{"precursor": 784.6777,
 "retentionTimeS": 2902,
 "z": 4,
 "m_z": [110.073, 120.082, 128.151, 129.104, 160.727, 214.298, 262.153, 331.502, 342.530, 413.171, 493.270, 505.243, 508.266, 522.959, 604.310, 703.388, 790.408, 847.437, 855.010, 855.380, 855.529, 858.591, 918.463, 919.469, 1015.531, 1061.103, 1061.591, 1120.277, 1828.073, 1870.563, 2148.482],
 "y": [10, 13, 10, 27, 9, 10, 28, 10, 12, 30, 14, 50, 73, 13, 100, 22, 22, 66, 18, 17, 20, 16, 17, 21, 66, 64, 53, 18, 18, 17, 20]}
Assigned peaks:
y2 +SR: 262.15
y4 +QD: 505.24
y5 +V: 604.31
y6 +V: 703.39
y7 +S: 790.41
y8 +G: 847.44
y9 +A: 918.46
y10 +P: 1015.53
y10^2: 508.27
b14^2: 855.01
b18^2: 1061.10
int. Q(deam)PGE: 413.17
imm(H): 110.07
imm(F): 120.08
Leading candidate: LKPVHGLIFLFKWQ(deam)PGEEPAGSVVQDSR (90%)
Monoisotopic mass: 3134.6553 Da | Precursor mass error: +8.4 ppm | Intensity explained: 65% | Precursor neutral mass: 3134.682 Da

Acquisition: Taxon: Homo sapiens. The proteins underwent trypsin digestion. Fragmentation technique: HCD.